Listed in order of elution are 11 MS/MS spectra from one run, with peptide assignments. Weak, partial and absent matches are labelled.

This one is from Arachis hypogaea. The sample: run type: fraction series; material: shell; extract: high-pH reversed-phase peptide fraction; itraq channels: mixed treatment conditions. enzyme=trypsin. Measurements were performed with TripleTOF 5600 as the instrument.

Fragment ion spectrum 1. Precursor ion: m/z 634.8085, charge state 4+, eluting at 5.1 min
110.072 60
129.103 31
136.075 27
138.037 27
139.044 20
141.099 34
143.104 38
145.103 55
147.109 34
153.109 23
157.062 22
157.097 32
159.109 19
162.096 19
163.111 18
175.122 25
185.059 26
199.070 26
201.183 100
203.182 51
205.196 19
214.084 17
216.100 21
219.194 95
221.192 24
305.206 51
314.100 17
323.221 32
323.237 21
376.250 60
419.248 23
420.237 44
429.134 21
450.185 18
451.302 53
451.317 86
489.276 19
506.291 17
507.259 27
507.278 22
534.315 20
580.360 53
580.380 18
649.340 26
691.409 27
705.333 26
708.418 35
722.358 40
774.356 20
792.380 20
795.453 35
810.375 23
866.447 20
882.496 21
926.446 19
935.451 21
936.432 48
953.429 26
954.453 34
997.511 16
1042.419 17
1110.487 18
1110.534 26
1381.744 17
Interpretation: (itraq8)-N(deam)SESSGSVGVDTNN(deam)SSQEK(itraq8) [favoured, 70%]; alternatively (itraq8)-N(deam)SESSGSVGVDTN(deam)NSSQEK(itraq8) [outside chance, 10%]; alternatively (itraq8)-NSESSGSVGVDTN(deam)N(deam)SSQEK(itraq8) [outside chance, 5%]
The site of the modification is ambiguous.
From protein: Phosphoribosylamine--glycine ligase (Ahy_A02g005670, A0A445E7J0); Location: 73-91; Precursor neutral mass: 2535.205 Da
Assigned peaks (first sequence): [(420.237, "b1"), (451.317, "y1"), (507.278, "b2"), (580.360, "y2"), (705.333, "b4-18"), (708.418, "y3"), (792.380, "b5-18"), (795.453, "y4"), (810.375, "b5"), (882.496, "y5"), (936.432, "b7-18"), (997.511, "y6"), (1110.534, "b9")]

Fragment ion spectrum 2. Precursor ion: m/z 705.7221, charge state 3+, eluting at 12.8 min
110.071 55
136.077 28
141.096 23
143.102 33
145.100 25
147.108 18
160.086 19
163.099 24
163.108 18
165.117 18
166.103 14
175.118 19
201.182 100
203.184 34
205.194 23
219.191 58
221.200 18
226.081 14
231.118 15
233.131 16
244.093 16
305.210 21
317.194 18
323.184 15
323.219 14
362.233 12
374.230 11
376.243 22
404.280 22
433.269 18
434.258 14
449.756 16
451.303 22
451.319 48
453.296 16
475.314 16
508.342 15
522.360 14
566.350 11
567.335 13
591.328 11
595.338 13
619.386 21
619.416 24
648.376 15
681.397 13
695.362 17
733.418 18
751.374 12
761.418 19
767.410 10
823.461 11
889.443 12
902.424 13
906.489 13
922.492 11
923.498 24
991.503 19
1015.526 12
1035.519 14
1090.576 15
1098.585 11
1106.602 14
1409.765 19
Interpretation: (itraq8)-FNEQVSVGSNEPAK(itraq8) isolated at M+1 [uncertain, 60%]
Precursor neutral mass: 2114.144 Da (M+1 peak)
Assigned peaks: [(451.319, "y1"), (522.360, "y2"), (619.416, "y3"), (695.362, "b3"), (922.492, "b5"), (923.498, "b5 M+1"), (991.503, "b6-18"), (1090.576, "b7-18")]

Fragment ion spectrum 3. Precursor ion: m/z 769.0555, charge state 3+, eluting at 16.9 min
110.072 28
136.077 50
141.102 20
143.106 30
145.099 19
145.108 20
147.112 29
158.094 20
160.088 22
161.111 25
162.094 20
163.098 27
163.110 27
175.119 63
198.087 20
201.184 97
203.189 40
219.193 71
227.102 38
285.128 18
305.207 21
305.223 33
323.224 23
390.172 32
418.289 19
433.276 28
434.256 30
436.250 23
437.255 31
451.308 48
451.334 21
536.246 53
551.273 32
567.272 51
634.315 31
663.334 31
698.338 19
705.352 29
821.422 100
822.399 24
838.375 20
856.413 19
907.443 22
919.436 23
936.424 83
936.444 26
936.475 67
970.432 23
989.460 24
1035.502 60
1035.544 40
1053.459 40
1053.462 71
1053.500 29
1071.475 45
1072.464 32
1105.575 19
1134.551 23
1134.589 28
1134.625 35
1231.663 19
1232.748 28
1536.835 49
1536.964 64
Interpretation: (itraq8)-MDM(ox)ASNTVVVN(deam)GTPEYVR isolated at M+1 [probable, 85%]
Bond coverage: 11 of 17; Precursor neutral mass: 2304.145 Da (M+1 peak)
Assigned peaks: [(136.077, "imm(Y)"), (158.094, "y1-17"), (175.119, "y1"), (436.250, "b1"), (437.255, "y3"), (551.273, "b2"), (634.315, "b3-64"), (663.334, "y5"), (705.352, "b4-64"), (821.422, "y7"), (838.375, "b5-18"), (936.444, "y8"), (970.432, "b6"), (1035.502, "y9"), (1053.462, "b7-18"), (1071.475, "b7"), (1134.589, "y10")]

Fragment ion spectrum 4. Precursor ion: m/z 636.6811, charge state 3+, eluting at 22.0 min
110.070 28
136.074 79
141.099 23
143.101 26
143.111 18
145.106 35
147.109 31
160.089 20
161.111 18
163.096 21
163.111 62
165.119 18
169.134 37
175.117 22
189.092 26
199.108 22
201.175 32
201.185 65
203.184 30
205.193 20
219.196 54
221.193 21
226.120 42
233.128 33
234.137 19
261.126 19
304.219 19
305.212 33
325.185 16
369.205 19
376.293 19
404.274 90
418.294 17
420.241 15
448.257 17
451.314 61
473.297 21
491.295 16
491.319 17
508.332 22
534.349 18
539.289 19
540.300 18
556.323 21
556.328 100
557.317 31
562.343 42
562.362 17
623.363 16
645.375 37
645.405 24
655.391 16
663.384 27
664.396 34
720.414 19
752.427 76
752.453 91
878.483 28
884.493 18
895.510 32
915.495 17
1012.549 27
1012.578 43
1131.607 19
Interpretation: (itraq8)-VSATMTPYPVPQVGR isolated at M+1 [secure, 99%]
Bond coverage: 10 of 14; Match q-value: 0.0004; From protein: RRM domain-containing protein (Ahy_A04g017197, A0A445DA99); Location: 43-57; Precursor neutral mass: 1907.021 Da (M+1 peak)
Assigned peaks: [(136.074, "imm(Y)"), (175.117, "y1"), (305.212, "intact tag"), (325.185, "int(VPQ)"), (376.293, "a1"), (404.274, "b1"), (473.297, "b2-18"), (491.319, "b2"), (534.349, "a3"), (539.289, "y5-17"), (556.323, "y5"), (557.317, "y10^2"), (562.343, "b3"), (645.375, "b4-18"), (655.391, "y6"), (752.453, "y7"), (915.495, "y8"), (1012.549, "y9")]

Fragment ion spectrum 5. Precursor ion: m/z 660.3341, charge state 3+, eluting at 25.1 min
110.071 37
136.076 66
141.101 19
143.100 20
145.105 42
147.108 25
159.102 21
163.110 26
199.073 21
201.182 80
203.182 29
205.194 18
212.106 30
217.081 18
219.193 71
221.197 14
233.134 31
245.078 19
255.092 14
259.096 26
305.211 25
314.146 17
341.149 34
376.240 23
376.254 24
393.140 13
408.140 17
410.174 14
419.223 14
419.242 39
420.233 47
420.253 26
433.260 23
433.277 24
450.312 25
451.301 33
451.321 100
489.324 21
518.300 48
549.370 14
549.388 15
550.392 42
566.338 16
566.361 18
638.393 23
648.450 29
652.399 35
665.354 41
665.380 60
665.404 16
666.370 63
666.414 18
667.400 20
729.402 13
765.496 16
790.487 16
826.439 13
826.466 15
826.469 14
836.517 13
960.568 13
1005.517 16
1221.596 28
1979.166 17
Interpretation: EDYLAQNAFTPYDK(itraq8) [favoured, 70%]
Precursor neutral mass: 1977.980 Da
Assigned peaks: [(136.076, "imm(Y)"), (217.081, "a2"), (245.078, "b2"), (305.211, "intact tag"), (408.140, "b3"), (451.321, "y1"), (566.338, "y2"), (729.402, "y3"), (826.466, "y4")]

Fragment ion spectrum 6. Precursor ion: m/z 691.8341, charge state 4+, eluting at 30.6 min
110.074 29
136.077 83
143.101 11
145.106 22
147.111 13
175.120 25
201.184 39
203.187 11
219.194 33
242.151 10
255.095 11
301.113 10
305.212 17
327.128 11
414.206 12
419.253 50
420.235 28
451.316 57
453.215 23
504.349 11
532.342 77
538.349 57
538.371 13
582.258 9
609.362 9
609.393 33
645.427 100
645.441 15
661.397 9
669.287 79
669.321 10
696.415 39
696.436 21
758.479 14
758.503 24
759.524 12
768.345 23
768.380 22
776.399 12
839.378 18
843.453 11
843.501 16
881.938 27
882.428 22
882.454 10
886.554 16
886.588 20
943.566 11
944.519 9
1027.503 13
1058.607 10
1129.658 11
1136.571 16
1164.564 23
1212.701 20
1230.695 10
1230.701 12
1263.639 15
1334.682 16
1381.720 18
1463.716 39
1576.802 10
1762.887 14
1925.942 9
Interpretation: (itraq8)-DLQN(deam)NHHVAEIADYAVSEYN(deam)R [favoured, 75%]; alternatively (itraq8)-DLQNN(deam)HHVAEIADYAVSEYN(deam)R [outside chance, 10%]; alternatively (itraq8)-DLQ(deam)NNHHVAEIADYAVSEYN(deam)R [outside chance, 10%]
The site of the modification is ambiguous.
From protein: Cystatin domain-containing protein (Ahy_B04g069555, A0A444ZCY5); Location: 35-55; Precursor neutral mass: 2763.307 Da
Assigned peaks (first sequence): [(110.074, "imm(H)"), (136.077, "imm(Y)"), (175.120, "y1"), (305.212, "intact tag"), (420.235, "b1"), (453.215, "y3"), (582.258, "y4"), (669.287, "y5"), (768.345, "y6"), (776.399, "b4"), (839.378, "y7"), (881.938, "b13^2"), (1027.503, "b6"), (1136.571, "a7"), (1164.564, "b7"), (1263.639, "b8"), (1334.682, "b9"), (1463.716, "b10"), (1576.802, "b11"), (1762.887, "b13"), (1925.942, "b14")]

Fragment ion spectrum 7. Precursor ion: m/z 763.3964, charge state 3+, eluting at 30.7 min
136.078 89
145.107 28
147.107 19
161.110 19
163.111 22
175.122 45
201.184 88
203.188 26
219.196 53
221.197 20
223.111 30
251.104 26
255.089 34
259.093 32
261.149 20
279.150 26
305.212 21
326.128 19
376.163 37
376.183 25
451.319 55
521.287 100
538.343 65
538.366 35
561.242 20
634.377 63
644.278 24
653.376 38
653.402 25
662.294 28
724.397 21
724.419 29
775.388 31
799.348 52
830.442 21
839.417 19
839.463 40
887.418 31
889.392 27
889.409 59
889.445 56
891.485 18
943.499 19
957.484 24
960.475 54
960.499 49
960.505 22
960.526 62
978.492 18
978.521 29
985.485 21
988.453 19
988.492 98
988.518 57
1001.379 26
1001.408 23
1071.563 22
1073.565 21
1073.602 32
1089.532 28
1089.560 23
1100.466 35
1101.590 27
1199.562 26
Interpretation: (itraq8)-VNSSFSFNFNEGDSK(itraq8) isolated at M+1 [outside chance, 35%]
Precursor neutral mass: 2287.167 Da (M+1 peak)
Assigned peaks: [(305.212, "intact tag"), (451.319, "y1"), (538.343, "y2"), (653.376, "y3"), (839.463, "b5"), (1073.565, "b7")]

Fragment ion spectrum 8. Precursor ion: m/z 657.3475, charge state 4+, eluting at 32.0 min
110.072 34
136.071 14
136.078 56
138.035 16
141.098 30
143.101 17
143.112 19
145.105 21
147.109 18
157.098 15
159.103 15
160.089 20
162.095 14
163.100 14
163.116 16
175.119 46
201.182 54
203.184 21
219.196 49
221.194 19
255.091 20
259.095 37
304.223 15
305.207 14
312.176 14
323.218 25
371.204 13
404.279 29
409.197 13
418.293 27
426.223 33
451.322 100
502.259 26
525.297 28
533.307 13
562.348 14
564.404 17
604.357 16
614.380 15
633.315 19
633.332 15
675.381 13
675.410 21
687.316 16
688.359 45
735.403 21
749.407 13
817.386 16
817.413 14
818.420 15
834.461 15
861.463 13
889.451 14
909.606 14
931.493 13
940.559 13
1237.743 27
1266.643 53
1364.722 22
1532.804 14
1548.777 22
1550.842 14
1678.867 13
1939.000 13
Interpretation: (itraq8)-VGSADRYPDVPSFLEYVHNR isolated at M+1 [favoured, 80%]
Precursor neutral mass: 2625.361 Da (M+1 peak)
Assigned peaks: [(110.072, "imm(H)"), (136.078, "imm(Y)"), (175.119, "y1"), (404.279, "b1"), (409.197, "y6^2"), (426.223, "y3"), (525.297, "y4"), (633.332, "b9^2"), (688.359, "y5"), (817.386, "y6"), (1364.722, "b10"), (1548.777, "b12"), (1678.867, "b13-17")]

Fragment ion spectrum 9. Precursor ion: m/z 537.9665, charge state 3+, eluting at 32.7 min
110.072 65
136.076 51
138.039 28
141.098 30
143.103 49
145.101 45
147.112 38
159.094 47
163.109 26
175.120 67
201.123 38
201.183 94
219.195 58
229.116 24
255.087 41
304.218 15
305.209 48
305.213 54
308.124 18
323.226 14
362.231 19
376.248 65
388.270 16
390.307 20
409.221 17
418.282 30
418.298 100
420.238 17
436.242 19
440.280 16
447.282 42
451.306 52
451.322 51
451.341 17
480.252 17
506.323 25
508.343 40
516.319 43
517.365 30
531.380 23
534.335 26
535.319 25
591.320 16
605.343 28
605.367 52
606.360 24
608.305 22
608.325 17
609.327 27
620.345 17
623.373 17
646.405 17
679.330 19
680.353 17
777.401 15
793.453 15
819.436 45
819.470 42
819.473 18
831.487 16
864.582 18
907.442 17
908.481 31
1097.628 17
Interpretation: (itraq8)-AASAVDLAQAFSR isolated at M+1 [secure, 99%]
Bond coverage: 8 of 12; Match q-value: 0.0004; Precursor neutral mass: 1610.878 Da (M+1 peak)
Assigned peaks: [(175.120, "y1"), (305.213, "intact tag"), (376.248, "b1"), (409.221, "y3"), (447.282, "b2"), (480.252, "y4"), (506.323, "a3"), (605.367, "b4"), (608.325, "y5"), (609.327, "y12-18^2"), (819.436, "b6")]

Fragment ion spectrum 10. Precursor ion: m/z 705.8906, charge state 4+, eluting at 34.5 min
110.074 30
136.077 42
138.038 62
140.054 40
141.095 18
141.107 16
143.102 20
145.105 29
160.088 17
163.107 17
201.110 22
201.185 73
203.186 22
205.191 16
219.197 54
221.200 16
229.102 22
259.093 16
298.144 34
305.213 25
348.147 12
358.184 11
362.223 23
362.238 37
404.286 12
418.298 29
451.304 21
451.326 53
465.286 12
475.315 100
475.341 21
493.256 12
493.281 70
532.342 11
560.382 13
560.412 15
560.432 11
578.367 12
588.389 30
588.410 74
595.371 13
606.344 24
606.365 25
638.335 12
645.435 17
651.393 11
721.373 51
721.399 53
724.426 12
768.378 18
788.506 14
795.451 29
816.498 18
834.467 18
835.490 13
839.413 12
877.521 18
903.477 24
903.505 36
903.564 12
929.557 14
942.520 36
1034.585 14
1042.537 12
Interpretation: (itraq8)-LGIPMIYGIDAVHGHNN(deam)VYK(itraq8) [outside chance, 25%]; alternatively (itraq8)-LGIPMIYGIDAVHGHN(deam)NVYK(itraq8) [outside chance, 25%]
The site of the modification is ambiguous.
Precursor neutral mass: 2819.533 Da
Assigned peaks (first sequence): [(110.074, "imm(H)"), (136.077, "imm(Y)"), (305.213, "intact tag"), (418.298, "b1"), (451.326, "y1"), (475.315, "b2"), (560.412, "a3"), (588.410, "b3"), (788.506, "a5"), (816.498, "b5"), (942.520, "y5")]

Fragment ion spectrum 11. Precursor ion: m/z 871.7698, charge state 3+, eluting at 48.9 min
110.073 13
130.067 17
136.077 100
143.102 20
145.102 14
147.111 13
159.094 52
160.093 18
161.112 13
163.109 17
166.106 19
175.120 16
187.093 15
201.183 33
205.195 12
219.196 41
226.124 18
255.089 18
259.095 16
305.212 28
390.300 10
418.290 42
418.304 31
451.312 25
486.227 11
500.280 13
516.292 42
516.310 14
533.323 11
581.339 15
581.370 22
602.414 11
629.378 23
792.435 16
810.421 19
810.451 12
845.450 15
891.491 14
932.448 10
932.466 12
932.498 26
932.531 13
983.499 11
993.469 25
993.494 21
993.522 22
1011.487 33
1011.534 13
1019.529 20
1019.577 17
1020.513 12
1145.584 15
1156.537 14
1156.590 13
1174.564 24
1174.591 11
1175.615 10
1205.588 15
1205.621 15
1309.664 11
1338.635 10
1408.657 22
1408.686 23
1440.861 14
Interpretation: (itraq8)-LYGGN(deam)GGSYYAWSSSELPMLR [probable, 85%]
Precursor error: +13.5 ppm; Bond coverage: 12 of 20; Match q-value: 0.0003; Precursor neutral mass: 2612.288 Da
Assigned peaks: [(136.077, "imm(Y)"), (159.094, "imm(W)"), (175.120, "y1"), (305.212, "intact tag"), (390.300, "a1"), (418.290, "b1"), (516.292, "y4"), (581.370, "b2"), (629.378, "y5"), (792.435, "b5-18"), (810.421, "b5"), (845.450, "y7"), (932.498, "y8"), (983.499, "a8"), (993.494, "b8-18"), (1011.487, "b8"), (1019.529, "y9"), (1156.537, "b9-18"), (1174.564, "b9"), (1205.588, "y10"), (1408.657, "b11")]